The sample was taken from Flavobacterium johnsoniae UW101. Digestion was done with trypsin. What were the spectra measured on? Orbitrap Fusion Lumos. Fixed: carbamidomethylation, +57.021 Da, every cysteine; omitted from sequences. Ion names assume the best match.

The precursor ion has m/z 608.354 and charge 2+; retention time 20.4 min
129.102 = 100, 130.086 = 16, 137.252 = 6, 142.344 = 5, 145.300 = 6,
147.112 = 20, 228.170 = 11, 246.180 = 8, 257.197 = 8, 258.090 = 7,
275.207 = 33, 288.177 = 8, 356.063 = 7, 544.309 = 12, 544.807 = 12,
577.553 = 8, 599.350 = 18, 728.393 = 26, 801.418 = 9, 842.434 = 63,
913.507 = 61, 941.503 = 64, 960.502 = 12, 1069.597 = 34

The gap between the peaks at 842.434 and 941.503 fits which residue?
The observed gap, 99.069, agrees with the residue mass of valine (V), 99.068.

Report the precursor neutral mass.
Using (m/z − 1.00728) × 2, the mass is 1214.693 Da.

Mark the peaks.
129.10 → y1-H2O
941.50 → b8
842.43 → b7
913.51 → a8
1069.60 → b9
275.21 → y2
728.39 → b6
147.11 → y1
599.35 → b5
130.09 → y1-NH3
228.17 → int(VK)
257.20 → y2-H2O

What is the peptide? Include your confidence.
IRSEIENVKK
Match probability: 99%
Also possible: none in contention